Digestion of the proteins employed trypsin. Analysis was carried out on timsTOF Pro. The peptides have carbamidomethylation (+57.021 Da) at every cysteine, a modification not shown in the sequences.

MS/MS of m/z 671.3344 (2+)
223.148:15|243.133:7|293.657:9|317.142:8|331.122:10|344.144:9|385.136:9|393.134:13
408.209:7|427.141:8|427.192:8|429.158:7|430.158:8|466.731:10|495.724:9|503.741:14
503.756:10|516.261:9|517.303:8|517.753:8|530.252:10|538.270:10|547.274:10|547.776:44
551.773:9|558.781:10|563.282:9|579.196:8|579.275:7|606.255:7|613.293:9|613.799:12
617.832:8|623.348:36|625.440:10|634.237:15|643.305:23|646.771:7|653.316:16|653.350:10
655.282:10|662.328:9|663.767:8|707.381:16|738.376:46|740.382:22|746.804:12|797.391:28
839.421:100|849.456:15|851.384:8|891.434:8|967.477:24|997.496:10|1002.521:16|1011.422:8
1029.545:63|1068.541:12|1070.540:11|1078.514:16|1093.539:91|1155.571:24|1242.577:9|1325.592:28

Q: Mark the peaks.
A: y5 at 623.348, y6 +D at 738.376, y7 +T at 839.421, y8 +Q at 967.477, y9 +T at 1068.541, y10 +S at 1155.571, y11 +S at 1242.577, y11-NH3^2 at 613.293, p-H2O^2 at 662.328, int. STQ at 317.142, y11-NH3^2+i at 613.799

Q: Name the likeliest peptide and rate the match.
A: VSSTQTDTISFR
Probability: 0.99

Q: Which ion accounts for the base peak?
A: m/z 839.421 is due to y7, that is, the last 7 residues (TDTISFR), charge 1+.